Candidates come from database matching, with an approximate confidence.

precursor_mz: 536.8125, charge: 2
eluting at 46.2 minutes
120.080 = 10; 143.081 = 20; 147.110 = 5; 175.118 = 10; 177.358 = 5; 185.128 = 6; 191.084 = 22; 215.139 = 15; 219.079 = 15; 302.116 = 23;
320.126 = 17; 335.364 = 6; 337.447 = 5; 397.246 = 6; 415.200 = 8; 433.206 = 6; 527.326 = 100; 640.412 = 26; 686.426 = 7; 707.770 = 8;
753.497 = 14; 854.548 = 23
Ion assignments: [(175.118, "y1"), (527.326, "y5"), (640.412, "y6"), (753.497, "y7"), (854.548, "y8"), (219.079, "b2"), (320.126, "b3"), (433.206, "b4"), (302.116, "b3-H2O"), (415.200, "b4-H2O"), (191.084, "a2"), (143.081, "internal AA"), (185.128, "internal AI"), (215.139, "internal TL")]
Candidate sequences:
1) SMTLLPAAIR: 99%
PTMs: none
Molecular formula: C47H85N13O13S
Precursor mass error: -0.6 ppm
Matched intensity: 85%
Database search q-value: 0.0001
Observed mass: 1071.610 Da
Residues the ladder does not order: S1-M2, P6-I9

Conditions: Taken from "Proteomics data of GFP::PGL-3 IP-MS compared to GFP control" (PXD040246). Source species: Caenorhabditis elegans. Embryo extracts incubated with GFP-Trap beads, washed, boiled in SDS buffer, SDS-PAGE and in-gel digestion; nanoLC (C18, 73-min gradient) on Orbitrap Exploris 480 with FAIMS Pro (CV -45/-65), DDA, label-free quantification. The sample: material: embryos; treatment: heat stress (26 °C); extract: GFP-Trap immunoprecipitation. The enzyme used for digestion was trypsin. The instrument was Orbitrap Exploris 480, and the fragmentation method was HCD.